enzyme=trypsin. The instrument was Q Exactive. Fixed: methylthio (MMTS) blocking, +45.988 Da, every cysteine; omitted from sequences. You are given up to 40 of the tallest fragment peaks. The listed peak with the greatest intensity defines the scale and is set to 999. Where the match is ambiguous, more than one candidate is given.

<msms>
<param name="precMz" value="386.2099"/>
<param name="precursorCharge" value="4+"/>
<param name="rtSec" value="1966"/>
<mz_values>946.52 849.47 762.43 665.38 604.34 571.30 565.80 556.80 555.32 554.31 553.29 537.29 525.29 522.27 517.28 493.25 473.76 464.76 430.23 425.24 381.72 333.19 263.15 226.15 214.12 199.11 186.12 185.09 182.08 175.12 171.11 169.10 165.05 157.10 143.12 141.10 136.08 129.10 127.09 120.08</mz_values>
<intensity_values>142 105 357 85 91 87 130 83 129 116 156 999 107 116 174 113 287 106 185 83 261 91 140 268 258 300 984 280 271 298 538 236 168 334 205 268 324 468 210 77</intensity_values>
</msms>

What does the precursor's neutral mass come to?
1540.810 Da, found by subtracting 1.00728 from the m/z and multiplying the difference by 4.

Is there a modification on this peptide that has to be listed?
No modifications to list.

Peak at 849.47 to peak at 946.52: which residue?
The distance between the peaks is 97.05, which fits the residue mass of proline (P), 97.05.

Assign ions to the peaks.
175.12 is y1 +R | 537.29 is y4 +PQH | 665.38 is y5 +K | 333.19 is y5++ | 762.43 is y6 +P | 381.72 is y6++ | 849.47 is y7 +S | 425.24 is y7++ | 946.52 is y8 +P | 473.76 is y8++ | 517.28 is y9++ +S | 565.80 is y10++ +P | 214.12 is b2 +NV | 464.76 is y8-H2O++ | 556.80 is y10-H2O++ | 186.12 is a2 | 157.10 is internal PS-CO | 171.11 is internal PT-CO | 185.09 is internal PS | 199.11 is internal PT | 226.15 is internal PK

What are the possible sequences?
NVPTPSPSPKPQHR, secure, 99%

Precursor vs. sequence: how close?
The calculated m/z comes out at 386.2100, for an error of -0.3 ppm.